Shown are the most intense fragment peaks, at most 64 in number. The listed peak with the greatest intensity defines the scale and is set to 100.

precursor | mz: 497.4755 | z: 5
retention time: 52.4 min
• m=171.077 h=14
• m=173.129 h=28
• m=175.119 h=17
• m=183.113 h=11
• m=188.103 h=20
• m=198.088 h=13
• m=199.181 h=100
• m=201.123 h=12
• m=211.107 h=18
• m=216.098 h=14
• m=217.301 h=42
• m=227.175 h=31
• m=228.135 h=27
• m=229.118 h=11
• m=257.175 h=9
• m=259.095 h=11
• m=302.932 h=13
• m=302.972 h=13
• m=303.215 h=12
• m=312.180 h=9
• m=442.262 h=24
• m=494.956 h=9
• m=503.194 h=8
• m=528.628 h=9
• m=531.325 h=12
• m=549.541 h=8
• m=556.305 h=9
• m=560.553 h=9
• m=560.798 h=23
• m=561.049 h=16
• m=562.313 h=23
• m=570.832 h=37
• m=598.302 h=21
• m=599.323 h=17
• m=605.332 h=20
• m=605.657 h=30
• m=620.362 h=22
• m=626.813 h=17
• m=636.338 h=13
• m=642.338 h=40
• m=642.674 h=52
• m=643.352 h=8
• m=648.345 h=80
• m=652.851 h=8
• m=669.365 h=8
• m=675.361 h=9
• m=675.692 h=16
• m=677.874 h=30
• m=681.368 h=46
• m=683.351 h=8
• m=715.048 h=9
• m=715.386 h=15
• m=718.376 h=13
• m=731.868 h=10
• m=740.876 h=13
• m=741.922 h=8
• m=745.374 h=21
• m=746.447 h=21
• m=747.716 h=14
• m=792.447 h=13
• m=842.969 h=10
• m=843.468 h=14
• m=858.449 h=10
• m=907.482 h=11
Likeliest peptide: LLNTVEETTKDVSGLHSKLDRK
Confidence: secure
Mods: none
Chemical formula: C106H183N31O37
Error: +0.8 ppm
Explained intensity: 60%
Backbone bonds with an ion: 14 of 21
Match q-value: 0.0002
Source protein: Kinesin-like protein KIF11 (KIF11, P52732)
Taxon: Homo sapiens
Explained peaks: a2 at 199.181, y17^3+ at 648.345, y18^3+ at 681.368, y10^2+ at 570.832, b2 at 227.175, y12^2+ at 677.874, int TV-CO at 173.129, int LN at 228.135, b4 at 442.262, y15^3+ at 562.313, y11^2+ at 620.362, y6 at 746.447, y16^3+ at 605.332, int NT-CO at 188.103, int VE-H2O at 211.107, y19^3+ M+1 at 715.386, y15^2+ M+1 at 843.468, int NT at 216.098, int NT-H2O at 198.088, y14^2+ at 792.447, y4 at 531.325, int TV at 201.123, y2 at 303.215, int VE at 229.118, int EE at 259.095, int TV-H2O at 183.113, y16^2+ at 907.482, y15^2+ at 842.969, b10-H2O^2+ at 556.305, y19^3+ at 715.048, y14^3+ at 528.628, y13^3+ at 494.956, y13^2+ at 741.922, y12-NH3^2+ at 669.365

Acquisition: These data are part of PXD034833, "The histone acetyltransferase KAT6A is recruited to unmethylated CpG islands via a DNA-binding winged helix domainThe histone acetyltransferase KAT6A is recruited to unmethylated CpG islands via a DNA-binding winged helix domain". Species of origin: Homo sapiens. Conditions of this sample: strain: HEK293; material: cells; extract: FLAG immunoprecipitation. Proteins were proteolysed with trypsin. How were the spectra acquired? On Q Exactive HF, using HCD.